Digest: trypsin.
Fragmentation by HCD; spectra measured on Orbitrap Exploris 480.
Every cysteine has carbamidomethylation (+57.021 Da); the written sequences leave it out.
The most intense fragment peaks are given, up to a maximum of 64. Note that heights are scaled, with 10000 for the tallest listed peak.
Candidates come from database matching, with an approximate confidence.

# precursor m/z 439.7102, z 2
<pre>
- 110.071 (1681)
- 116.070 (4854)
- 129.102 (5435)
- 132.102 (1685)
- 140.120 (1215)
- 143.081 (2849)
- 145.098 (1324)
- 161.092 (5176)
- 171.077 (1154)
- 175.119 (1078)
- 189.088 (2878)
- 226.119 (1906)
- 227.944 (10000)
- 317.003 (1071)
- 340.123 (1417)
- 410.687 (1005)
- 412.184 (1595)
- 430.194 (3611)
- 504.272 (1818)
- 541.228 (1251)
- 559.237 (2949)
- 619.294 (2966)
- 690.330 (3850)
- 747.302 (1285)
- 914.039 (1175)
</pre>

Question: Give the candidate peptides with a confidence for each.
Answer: STADKDEL
How sure: very strong

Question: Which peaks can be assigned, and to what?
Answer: a2+ = 161.092 | y6+ = 690.330 | ADKD internal = 430.194 | y5+ = 619.294 | b2+ = 189.088 | y4+ = 504.272 | y1+ = 132.102 | b7+ = 747.302 | b2-H2O+ = 171.077

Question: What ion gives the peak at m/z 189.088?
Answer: The ion b2+ gives the peak at m/z 189.088; it corresponds to the first 2 residues (ST), charge 1+.

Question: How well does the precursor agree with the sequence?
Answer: The expected m/z is 439.7087, making the error +3.4 ppm.

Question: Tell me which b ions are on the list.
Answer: b2 and b7.